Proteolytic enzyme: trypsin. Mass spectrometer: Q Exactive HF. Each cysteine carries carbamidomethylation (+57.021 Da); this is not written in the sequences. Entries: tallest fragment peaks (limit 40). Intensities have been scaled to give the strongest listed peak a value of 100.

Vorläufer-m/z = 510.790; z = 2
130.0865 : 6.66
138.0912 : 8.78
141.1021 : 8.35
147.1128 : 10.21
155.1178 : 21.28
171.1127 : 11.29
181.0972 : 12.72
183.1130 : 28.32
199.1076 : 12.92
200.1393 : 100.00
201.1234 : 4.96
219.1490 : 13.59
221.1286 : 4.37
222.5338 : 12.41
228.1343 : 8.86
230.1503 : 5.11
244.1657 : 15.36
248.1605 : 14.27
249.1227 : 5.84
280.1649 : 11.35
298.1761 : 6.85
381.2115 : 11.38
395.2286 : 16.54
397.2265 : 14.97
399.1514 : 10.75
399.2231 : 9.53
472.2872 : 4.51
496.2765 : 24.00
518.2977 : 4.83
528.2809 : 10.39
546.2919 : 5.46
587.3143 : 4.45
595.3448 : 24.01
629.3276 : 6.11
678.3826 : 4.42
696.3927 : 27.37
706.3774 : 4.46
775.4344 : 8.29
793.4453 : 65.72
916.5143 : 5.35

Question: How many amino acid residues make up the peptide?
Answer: A total of 9 residues.

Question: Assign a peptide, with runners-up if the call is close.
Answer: NLPTVTFTK
Confidence: almost certain, 99%

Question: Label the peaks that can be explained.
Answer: 147.1128 (y1 +K), 248.1605 (y2 +T), 395.2286 (y3 +F), 496.2765 (y4 +T), 595.3448 (y5 +V), 298.1761 (y5++), 696.3927 (y6 +T), 793.4453 (y7 +P), 397.2265 (y7++), 228.1343 (b2 +NL), 130.0865 (y1-NH3), 230.1503 (y2-H2O), 678.3826 (y6-H2O), 775.4344 (y7-H2O), 200.1393 (a2), 171.1127 (internal-PT-CO), 181.0972 (internal-PT-H2O), 183.1130 (internal-TV-H2O), 199.1076 (internal-PT), 201.1234 (internal-TV), 221.1286 (internal-TF-CO), 249.1227 (internal-TF), 399.2231 (internal-PTVT), 546.2919 (internal-PTVTF)

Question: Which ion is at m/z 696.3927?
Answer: You are looking at y6 at m/z 696.3927, which corresponds to the last 6 residues (TVTFTK), charge 1+.

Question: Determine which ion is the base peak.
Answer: The ion observed at m/z 200.1393 is a2. It represents the first 2 residues (NL), charge 1+, minus CO.

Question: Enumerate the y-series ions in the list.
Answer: y1, y2, y3, y4, y5, y6 and y7.

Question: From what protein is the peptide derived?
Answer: Aldehyde dehydrogenase 1 (KK1_016102, A0A151T3I7), residues 16 to 24.